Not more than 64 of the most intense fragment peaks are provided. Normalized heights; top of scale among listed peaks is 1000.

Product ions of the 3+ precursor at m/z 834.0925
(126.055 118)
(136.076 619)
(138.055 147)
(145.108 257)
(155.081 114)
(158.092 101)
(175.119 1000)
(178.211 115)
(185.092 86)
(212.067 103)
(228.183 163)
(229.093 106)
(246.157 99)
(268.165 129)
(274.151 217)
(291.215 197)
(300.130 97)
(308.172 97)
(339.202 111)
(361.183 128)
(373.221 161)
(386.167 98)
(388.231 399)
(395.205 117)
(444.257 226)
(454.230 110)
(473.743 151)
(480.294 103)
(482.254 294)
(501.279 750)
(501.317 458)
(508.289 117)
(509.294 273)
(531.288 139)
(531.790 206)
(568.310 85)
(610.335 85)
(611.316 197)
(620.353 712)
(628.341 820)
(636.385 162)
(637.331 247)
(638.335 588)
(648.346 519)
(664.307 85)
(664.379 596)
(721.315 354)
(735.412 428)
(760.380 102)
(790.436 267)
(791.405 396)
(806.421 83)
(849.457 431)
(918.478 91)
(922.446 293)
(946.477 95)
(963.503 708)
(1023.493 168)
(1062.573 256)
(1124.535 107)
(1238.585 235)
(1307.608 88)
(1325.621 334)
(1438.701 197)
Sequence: K[iTRAQ4plex]DLYANNVLSGGTTMYPGIADR
Probability: 0.98
Modified residues: an iTRAQ 4-plex tag on K1
Chemical formula: C106[13C]3H174N29[15N]O35S
Monoisotopic mass: 2499.2550 Da
Mass error: +0.3 ppm
Bonds covered: 17 of 21
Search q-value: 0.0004
Neutral mass: 2499.256 Da
Assignments: 175.119 is y1, 361.183 is y3, 531.288 is y5, 628.341 is y6, 791.405 is y7, 922.446 is y8, 1023.493 is y9, 1124.535 is y10, 1238.585 is y12, 1325.621 is y13, 1438.701 is y14, 388.231 is b2, 501.317 is b3, 664.379 is b4, 735.412 is b5, 849.457 is b6, 963.503 is b7, 482.254 is b7 2+, 1062.573 is b8, 531.790 is b8 2+, 158.092 is y1-NH3, 610.335 is y6-H2O, 611.316 is y6-NH3, 1307.608 is y13-H2O, 760.380 is y15-H2O 2+, 946.477 is b7-NH3, 473.743 is b7-NH3 2+, 636.385 is a4, 155.081 is int(PG), 229.093 is int(NN), 268.165 is int(PGI), 300.130 is int(ANN), 339.202 is int(PGIA), 454.230 is int(PGIAD), 136.076 is Imm-Y, 145.108 is whole tag

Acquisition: The origin of the sample is Mus musculus. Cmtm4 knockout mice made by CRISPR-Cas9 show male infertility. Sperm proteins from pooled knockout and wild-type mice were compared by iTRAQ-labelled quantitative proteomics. Recorded for this sample: material: sperm; itraq mix: Cmtm4 knockout and wild type. Proteolysis: trypsin. Analysis was carried out on Q Exactive.